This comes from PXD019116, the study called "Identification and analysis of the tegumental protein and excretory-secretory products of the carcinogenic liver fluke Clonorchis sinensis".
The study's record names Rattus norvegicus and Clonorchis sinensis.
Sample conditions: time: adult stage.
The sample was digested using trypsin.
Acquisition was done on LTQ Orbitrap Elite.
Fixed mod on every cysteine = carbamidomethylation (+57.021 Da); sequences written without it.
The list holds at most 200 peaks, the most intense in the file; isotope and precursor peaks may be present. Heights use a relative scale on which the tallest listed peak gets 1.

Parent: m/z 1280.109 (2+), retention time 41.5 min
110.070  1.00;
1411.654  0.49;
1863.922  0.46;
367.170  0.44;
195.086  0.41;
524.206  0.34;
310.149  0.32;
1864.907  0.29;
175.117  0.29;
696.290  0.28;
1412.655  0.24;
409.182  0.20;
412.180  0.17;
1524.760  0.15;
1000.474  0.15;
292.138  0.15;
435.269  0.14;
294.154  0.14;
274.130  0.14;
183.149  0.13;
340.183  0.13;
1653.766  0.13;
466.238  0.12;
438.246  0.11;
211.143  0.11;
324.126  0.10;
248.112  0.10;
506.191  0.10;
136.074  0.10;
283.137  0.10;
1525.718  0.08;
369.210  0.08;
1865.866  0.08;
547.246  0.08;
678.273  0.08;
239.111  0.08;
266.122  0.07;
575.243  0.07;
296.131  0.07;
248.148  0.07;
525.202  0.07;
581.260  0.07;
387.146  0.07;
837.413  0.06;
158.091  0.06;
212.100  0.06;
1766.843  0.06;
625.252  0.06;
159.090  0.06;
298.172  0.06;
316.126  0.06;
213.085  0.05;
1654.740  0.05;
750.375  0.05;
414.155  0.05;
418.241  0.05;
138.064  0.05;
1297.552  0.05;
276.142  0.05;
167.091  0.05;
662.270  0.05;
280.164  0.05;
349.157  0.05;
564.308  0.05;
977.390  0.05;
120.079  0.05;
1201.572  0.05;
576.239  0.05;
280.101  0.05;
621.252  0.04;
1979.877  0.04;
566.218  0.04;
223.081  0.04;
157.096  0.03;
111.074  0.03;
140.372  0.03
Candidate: ATHGVDDPIEIPNAEYSWEFIR
Estimated confidence: 0.99
Elemental formula: C116H167N29O37 | Theoretical neutral mass: 2558.2078 Da | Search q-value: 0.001 | Measured neutral mass: 2558.203 Da | Residues whose order the peaks leave open: A1-H3, P12-E15, F20-I21
Identified fragments:
110.070  imm. H
111.074  imm. H isotope
120.079  imm. F
136.074  imm. Y
157.096  int GV
158.091  y1-NH3
159.090  imm. W
167.091  int HG-CO
175.117  y1
183.149  int PI-CO
195.086  int HG
211.143  int PI
212.100  int PN
213.085  int DP
239.111  int TH
283.137  int PNA
292.138  b3-H2O
294.154  int HGV
296.131  int THG
310.149  b3
316.126  int WE
340.183  int PIE
349.157  b4-H2O
367.170  b4
387.146  int GVDD
409.182  int HGVD
412.180  int PNAE
418.241  y3-NH3
435.269  y3
438.246  a5
466.238  b5
564.308  y4
566.218  int EYSW
575.243  int PNAEY
581.260  b6
662.270  int PNAEYS
678.273  b7-H2O
696.290  b7
750.375  y5
837.413  y6
1000.474  y7
1411.654  y11
1412.655  y11 isotope
1524.760  y12
1653.766  y13
1766.843  y14
1863.922  y15